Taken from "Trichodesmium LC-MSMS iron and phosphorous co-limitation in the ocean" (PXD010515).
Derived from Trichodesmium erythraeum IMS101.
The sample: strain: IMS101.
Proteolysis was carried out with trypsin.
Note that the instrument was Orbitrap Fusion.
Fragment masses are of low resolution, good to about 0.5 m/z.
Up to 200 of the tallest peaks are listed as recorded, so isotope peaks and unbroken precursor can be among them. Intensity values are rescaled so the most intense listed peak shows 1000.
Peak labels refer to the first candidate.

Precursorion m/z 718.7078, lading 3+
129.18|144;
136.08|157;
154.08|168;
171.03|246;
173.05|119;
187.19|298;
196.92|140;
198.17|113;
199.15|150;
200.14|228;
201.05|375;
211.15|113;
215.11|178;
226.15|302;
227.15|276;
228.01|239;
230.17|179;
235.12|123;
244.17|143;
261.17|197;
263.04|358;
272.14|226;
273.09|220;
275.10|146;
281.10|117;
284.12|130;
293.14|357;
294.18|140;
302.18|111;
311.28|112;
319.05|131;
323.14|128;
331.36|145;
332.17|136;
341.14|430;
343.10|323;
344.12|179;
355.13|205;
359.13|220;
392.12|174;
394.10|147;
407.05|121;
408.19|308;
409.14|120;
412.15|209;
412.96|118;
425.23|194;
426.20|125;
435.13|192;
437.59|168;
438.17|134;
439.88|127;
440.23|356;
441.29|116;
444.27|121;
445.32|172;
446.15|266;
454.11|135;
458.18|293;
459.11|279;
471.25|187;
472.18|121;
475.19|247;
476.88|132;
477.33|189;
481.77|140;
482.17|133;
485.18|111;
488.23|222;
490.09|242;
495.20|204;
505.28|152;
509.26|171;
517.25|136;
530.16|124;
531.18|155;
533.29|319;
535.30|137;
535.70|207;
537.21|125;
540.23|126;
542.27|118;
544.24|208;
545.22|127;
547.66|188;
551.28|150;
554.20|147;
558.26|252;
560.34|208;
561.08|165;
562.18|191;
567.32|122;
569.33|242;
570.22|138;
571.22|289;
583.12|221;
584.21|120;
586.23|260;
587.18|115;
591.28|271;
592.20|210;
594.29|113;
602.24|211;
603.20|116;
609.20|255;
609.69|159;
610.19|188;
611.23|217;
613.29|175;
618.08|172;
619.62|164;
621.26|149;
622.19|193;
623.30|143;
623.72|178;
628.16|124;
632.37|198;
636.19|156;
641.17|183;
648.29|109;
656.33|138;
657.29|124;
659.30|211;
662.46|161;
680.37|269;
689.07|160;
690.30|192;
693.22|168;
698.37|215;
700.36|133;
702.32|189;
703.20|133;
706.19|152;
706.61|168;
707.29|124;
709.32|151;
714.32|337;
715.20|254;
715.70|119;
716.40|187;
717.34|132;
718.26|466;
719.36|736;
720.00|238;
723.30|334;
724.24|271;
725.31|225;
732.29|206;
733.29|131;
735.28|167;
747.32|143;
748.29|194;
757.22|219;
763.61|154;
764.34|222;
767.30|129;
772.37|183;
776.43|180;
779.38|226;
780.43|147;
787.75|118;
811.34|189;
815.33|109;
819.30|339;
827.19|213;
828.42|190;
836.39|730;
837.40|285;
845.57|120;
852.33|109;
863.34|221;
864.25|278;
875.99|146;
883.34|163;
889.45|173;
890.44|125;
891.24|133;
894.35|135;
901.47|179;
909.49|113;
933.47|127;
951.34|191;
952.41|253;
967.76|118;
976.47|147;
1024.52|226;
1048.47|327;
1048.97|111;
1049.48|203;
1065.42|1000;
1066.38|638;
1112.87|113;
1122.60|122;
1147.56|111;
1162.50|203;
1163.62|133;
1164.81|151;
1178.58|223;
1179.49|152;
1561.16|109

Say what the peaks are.
immonium Y 136.08, a2 173.05, b2 201.05, y2 261.17, b3-H2O 284.12, b3 302.18, b4-H2O 341.14, b4 359.13, y3 408.19, y3 M+1 409.14, y4 495.20, y9++ 533.29, b6 571.22, y5-H2O 591.28, b11++ 602.24, y5 609.20, y6 723.30, y7 836.39, y7 M+1 837.40, b8 863.34, y8 951.34, b9 976.47, y9 1065.42, y9 M+1 1066.38, y10 1178.58, y10 M+1 1179.49

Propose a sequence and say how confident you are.
ISTGIVYEIINDLNNSFNK
Certainty: 0.98

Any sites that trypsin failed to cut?
There are none.

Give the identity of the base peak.
The ion at m/z 1065.42 is y9, corresponding to the last 9 residues (NDLNNSFNK), charge 1+.

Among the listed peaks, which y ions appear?
y2, y3, y4, y5, y6, y7, y8, y9 and y10.

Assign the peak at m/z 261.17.
That's y2 at m/z 261.17, in other words the last 2 residues (NK), charge 1+.